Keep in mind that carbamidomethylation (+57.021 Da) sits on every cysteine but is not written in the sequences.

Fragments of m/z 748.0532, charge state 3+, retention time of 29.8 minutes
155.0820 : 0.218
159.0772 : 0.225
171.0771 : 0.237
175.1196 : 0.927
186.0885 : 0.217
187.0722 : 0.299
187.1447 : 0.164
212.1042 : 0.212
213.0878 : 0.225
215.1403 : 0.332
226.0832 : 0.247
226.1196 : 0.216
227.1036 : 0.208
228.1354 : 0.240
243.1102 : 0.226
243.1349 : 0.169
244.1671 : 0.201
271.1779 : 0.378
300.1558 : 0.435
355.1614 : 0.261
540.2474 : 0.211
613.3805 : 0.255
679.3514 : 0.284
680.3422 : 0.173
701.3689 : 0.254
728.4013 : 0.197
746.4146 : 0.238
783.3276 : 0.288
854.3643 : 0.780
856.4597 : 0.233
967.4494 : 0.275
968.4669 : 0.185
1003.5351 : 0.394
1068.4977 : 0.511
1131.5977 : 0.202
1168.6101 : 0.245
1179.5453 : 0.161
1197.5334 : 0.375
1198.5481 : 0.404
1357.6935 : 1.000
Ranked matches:
1. DAILENQTPEQFQDVNRPK - 0.99
Modifications: none | Molecular formula: C96H152N28O34 | Monoisotopic mass: 2241.1026 Da | Precursor error: +15.7 ppm | Share of listed intensity explained: 32% | Source protein: Fatty acid synthase (FASN, H0UY83) | Location: 1954-1972 | Taxon: Cavia porcellus | Precursor neutral mass: 2241.138 Da | Residues the ladder does not order: D1-A2, L4-T8, P9-E10, V15-R17, P18-K19
Matched peaks:
  1357.6935 y11
  300.1558 b3
  1003.5351 y8
  187.0722 b2
  679.3514 y11^2+
  355.1614 internal-PEQ
  613.3805 y5
  856.4597 y7
  159.0772 a2
  1131.5977 y9
  244.1671 y2
  728.4013 y6

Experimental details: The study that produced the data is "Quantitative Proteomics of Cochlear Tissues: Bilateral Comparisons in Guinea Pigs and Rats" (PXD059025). The study covers Rattus norvegicus and Cavia porcellus. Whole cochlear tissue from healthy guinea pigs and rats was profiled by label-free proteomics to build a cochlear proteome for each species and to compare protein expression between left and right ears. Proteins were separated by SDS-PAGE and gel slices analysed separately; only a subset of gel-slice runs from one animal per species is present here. Enzymatic digestion was performed using trypsin. MS instrument: Q Exactive | fragmentation: HCD.